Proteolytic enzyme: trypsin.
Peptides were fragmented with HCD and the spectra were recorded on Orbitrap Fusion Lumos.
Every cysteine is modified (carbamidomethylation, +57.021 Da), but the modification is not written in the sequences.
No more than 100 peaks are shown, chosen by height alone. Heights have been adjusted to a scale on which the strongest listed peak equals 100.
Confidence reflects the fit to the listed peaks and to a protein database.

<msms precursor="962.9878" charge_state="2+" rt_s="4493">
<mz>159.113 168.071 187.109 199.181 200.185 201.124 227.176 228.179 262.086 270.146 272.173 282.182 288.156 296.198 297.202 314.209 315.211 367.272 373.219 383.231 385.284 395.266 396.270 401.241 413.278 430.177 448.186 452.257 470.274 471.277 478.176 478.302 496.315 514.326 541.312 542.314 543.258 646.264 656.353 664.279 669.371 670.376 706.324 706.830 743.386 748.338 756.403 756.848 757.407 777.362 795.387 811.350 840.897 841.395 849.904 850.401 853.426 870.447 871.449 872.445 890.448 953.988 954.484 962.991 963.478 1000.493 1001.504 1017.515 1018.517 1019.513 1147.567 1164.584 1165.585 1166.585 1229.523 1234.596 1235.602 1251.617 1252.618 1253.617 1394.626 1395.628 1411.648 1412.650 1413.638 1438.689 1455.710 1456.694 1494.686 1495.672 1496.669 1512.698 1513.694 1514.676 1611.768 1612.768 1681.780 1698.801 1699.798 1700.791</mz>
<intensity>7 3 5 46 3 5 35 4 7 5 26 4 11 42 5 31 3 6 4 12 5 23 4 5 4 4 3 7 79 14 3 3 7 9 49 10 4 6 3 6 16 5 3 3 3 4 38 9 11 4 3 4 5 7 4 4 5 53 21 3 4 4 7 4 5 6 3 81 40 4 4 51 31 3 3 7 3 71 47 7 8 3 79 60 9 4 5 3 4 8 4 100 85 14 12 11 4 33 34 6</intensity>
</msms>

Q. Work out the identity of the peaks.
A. y2 (272.173) | y3 (373.219) | y4 (470.274) | y5 (541.312) | y6 (669.371) | y7 (756.403) | y8 (870.447) | y9 (1017.515) | y10 (1164.584) | y11 (1251.617) | y12 (1411.648) | y12^2 (706.324) | y13 (1512.698) | y13^2 (756.848) | y14 (1611.768) | y15 (1698.801) | y15^2 (849.904) | b2 (227.176) | b3 (314.209) | b4 (413.278) | b5 (514.326) | b13 (1455.710) | y8-NH3 (853.426) | y9-NH3 (1000.493) | y10-NH3 (1147.567) | y11-NH3 (1234.596) | y12-NH3 (1394.626) | y13-H2O (1494.686) | y13-NH3 (1495.672) | y13-NH3^2 (748.338) | y15-NH3 (1681.780) | y15-H2O^2 (840.897) | y15-NH3^2 (841.395) | b3-H2O (296.198) | b4-H2O (395.266) | b5-H2O (496.315) | b6-H2O (656.353) | b7-H2O (743.386) | b8-H2O (890.448) | a2 (199.181) | a4 (385.284) | p-H2O^2 (953.988) | p^2 (962.991) | int. SV-CO (159.113) | int. SV (187.109) | int. IS (201.124) | int. TC (262.086) | int. APT (270.146) | int. SVT (288.156) | int. ISVT (401.241) | int. SVTC (448.186) | a2 13C (200.185) | b2 13C (228.179) | b3-H2O 13C (297.202) | b3 13C (315.211) | b4-H2O 13C (396.270) | y4 13C (471.277) | y5 13C (542.314) | y6 13C (670.376) | y12^2 13C (706.830) | y7 13C (757.407) | y15^2 13C (850.401) | y8 13C (871.449) | y8 13C2 (872.445) | p-H2O^2 13C (954.484) | y9-NH3 13C (1001.504) | y9 13C (1018.517) | y9 13C2 (1019.513) | y10 13C (1165.585) | y10 13C2 (1166.585) | y11-NH3 13C (1235.602) | y11 13C (1252.618) | y11 13C2 (1253.617) | y12-NH3 13C (1395.628) | y12 13C (1412.650) | y13-NH3 13C (1496.669) | y13 13C (1513.694) | y14 13C (1612.768) | y15 13C (1699.798) | y15 13C2 (1700.791)

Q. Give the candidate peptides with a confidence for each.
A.
1. IISVTCSFFNSQAPTPR, 99%

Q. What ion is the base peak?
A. m/z 1512.698 is due to y13, that is, the last 13 residues (TCSFFNSQAPTPR), charge 1+.

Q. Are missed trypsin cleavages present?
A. None.

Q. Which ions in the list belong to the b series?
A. b2, b3, b4, b5 and b13.

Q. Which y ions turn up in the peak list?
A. y2, y3, y4, y5, y6, y7, y8, y9, y10, y11, y12, y13, y14 and y15.